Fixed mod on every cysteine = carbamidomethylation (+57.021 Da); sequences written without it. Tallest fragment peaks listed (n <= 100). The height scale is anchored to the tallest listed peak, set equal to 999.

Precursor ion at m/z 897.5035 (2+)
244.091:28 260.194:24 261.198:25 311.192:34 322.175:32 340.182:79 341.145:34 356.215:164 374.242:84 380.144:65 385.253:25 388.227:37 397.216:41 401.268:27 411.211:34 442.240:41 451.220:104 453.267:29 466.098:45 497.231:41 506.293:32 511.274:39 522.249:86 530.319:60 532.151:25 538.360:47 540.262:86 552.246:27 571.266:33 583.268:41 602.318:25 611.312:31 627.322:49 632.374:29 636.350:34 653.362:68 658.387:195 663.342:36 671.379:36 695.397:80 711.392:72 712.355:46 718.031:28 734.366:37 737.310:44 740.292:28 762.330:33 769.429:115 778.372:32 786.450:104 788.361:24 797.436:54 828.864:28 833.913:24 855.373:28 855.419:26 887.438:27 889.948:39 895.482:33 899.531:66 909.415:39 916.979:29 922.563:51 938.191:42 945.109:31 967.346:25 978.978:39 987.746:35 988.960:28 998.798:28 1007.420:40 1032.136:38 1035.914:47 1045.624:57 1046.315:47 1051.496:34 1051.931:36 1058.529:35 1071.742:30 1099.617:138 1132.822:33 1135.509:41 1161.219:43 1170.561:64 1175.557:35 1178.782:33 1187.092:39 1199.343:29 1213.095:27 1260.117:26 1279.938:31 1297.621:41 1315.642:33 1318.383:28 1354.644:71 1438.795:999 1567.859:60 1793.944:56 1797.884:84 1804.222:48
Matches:
* LLEPLEAEIQQGVNLK, 0.99
Modifications: none; Mass error: -0.6 ppm; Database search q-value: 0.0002; Protein match: Dystrophin (DMD, P11532); Protein positions: 1793-1808; Observed mass: 1792.992 Da; Order not shown by the fragments: L5-E6, A7-E8, Q11-V13, L15-K16
Peak identities: 1438.795 is y13, 658.387 is y6, 356.215 is b3, 1099.617 is y10, 769.429 is y7-NH3, 786.450 is y7, 374.242 is y3, 695.397 is b6, 711.392 is y13-NH3^2, 899.531 is y8, 1567.859 is y14, 671.379 is y12^2, 895.482 is b8, 453.267 is b4, 260.194 is y2

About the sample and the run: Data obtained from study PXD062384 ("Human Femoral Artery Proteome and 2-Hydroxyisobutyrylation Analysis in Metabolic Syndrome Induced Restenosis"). The sample was sourced from Homo sapiens. The peptides result from digestion with trypsin. Analysis was carried out on timsTOF Pro. Peaks come from MaxQuant's processed lists, in which most multiply charged fragments are given as 1+.